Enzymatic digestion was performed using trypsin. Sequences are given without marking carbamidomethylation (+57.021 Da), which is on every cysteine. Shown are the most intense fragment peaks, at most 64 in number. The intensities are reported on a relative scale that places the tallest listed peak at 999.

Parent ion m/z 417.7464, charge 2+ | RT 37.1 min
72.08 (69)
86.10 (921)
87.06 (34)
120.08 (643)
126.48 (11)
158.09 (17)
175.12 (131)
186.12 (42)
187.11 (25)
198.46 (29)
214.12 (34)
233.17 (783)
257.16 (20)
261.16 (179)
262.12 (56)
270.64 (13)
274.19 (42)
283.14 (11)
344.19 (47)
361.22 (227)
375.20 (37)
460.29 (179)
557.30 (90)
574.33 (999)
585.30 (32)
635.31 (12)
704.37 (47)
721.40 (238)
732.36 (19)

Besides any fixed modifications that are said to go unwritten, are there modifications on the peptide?
No, nothing to report.

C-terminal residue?
Arginine, R.

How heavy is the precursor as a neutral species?
It is 833.478 Da, since (m/z − 1.00728) × 2 gives that value.

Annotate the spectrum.
175.12 y1, 274.19 y2, 361.22 y3, 460.29 y4, 574.33 y5, 721.40 y6, 261.16 b2, 375.20 b3, 158.09 y1-NH3, 257.16 y2-NH3, 344.19 y3-NH3, 557.30 y5-NH3, 704.37 y6-NH3, 233.17 a2, 186.12 int. NV-CO, 187.11 int. VS, 214.12 int. NV, 262.12 int. FN, 72.08 imm(V), 86.10 imm(L/I), 87.06 imm(N), 120.08 imm(F)

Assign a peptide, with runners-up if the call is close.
{"LFNVSVR": "99%"}

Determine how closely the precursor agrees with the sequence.
Theoretical m/z 417.7452; mass error +2.8 ppm.

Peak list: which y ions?
y1, y2, y3, y4, y5 and y6.